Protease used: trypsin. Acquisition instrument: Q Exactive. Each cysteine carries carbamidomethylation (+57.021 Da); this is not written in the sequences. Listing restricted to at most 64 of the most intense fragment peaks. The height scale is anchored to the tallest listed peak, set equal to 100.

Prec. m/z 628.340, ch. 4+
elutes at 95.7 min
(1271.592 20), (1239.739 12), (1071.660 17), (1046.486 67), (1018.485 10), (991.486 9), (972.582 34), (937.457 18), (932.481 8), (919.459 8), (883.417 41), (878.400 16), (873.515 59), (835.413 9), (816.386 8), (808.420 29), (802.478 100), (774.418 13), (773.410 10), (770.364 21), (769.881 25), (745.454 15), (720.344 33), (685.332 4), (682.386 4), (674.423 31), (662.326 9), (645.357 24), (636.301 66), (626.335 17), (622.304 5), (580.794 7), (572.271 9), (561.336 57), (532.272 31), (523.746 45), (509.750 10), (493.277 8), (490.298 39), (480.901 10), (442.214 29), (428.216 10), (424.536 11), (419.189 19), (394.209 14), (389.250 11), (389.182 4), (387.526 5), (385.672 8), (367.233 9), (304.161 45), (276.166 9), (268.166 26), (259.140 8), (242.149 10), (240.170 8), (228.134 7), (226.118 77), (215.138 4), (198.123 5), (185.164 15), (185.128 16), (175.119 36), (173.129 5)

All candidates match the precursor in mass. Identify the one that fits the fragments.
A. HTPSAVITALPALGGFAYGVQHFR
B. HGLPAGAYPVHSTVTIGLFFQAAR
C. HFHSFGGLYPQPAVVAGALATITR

The answer is C.

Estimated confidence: 99%
Peak annotations: y1 = 175.119; internal-AL = 185.128; internal-PQ-CO = 198.123; internal-TI = 215.138; internal-PQ = 226.118; internal-GGL = 228.134; internal-GAL = 242.149; y2-NH3 = 259.140; internal-PAV = 268.166; y2 = 276.166; internal-PAVV = 367.233; b7++ = 385.672; internal-YPQ = 389.182; y3 = 389.250; internal-PQPA = 394.209; b11+++ = 424.536; b8++ = 442.214; y4 = 490.298; internal-PQPAV = 493.277; b9++ = 523.746; y5 = 561.336; b10++ = 572.271; b11++ = 636.301; y6 = 674.423; b13++ = 720.344; y7 = 745.454; b14++ = 769.881; y8 = 802.478; y9 = 873.515; b8 = 883.417; y10 = 972.582; a9 = 1018.485; b9 = 1046.486; y11 = 1071.660; y13 = 1239.739; b11 = 1271.592